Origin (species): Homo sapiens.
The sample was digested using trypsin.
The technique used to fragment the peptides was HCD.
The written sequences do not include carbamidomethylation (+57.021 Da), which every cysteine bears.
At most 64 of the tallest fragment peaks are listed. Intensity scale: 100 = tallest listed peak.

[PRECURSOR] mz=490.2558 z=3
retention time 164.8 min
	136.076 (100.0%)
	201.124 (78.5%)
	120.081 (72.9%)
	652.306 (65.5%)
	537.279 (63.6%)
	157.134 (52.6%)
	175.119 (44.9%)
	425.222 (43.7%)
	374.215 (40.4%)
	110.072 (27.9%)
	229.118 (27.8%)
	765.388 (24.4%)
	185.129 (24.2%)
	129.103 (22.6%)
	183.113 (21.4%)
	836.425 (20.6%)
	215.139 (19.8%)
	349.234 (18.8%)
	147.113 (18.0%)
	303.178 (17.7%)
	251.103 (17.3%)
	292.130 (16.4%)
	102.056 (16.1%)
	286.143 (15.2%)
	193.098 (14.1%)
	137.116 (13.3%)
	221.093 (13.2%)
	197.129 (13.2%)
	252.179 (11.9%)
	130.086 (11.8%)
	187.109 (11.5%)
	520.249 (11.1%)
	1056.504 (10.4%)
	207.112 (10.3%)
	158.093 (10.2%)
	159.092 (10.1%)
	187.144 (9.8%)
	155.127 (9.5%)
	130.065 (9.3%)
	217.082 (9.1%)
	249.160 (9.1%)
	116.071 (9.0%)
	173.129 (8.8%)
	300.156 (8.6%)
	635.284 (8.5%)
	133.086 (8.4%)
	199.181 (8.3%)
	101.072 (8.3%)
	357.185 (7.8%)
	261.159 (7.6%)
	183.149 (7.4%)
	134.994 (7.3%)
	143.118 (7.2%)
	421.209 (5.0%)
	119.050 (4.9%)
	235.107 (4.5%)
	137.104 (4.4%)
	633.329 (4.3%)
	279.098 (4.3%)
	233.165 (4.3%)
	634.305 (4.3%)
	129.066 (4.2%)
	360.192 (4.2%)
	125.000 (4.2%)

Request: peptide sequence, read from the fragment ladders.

Precursor at m/z 490.2558 and 3+, hence neutral mass 1467.746 Da.

y-ion ladder, read starting at the C-terminus, from H2O plus a proton (19.018):
y1 175.119: +156.101 = R
y2 303.178: +128.059 = Q
y3 374.215: +71.037 = A
y4 537.279: +163.064 = Y
y5 652.306: +115.027 = D
y6 765.388: +113.082 = L/I
y7 836.425: +71.037 = A
y9 1056.504: +220.079 = a gap that may be G + Y (this step gives no order)
Remainder from the last y ion to MH+: 412.25 = residues not identified by this step

b series (read from the N-terminus; start 1.007, a proton):
b2 185.129: +184.122 = a gap that may be A + L/I (this step gives no order)
b3 300.156: +115.027 = maybe D
b ion 633.329: +333.173 = residues not identified by this step

b 300.156 plus y 1056.504 differs from the neutral mass plus two protons by 113.10 = L/I

Combined: {184.122}{115.027}L{220.079}ALDYAQR. These steps give only the mass of each gap. Each L may be isoleucine.

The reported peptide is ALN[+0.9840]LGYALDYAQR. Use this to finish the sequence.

184.122: AL, 184.121 by calculation
115.027: N[+0.9840], 115.027 by calculation
220.079: GY, 220.085 by calculation
The peptide's calculated mass is 1467.736 Da.

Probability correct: 0.99
Labelled peaks:
mz,ion
101.07,Imm-Q
136.08,Imm-Y
157.13,a2
158.09,y1-NH3
175.12,y1
185.13,b2
193.10,GY-CO internal
201.12,LN[+0.9840]-CO internal
207.11,YA-CO internal
221.09,GY internal
229.12,LN[+0.9840] internal
235.11,YA internal
251.10,DY-CO internal
279.10,DY internal
292.13,GYA internal
300.16,b3
303.18,y2
357.19,y3-NH3
374.22,y3
520.25,y4-NH3
537.28,y4
633.33,b6
635.28,y5-NH3
652.31,y5
765.39,y6
836.43,y7
1056.50,y9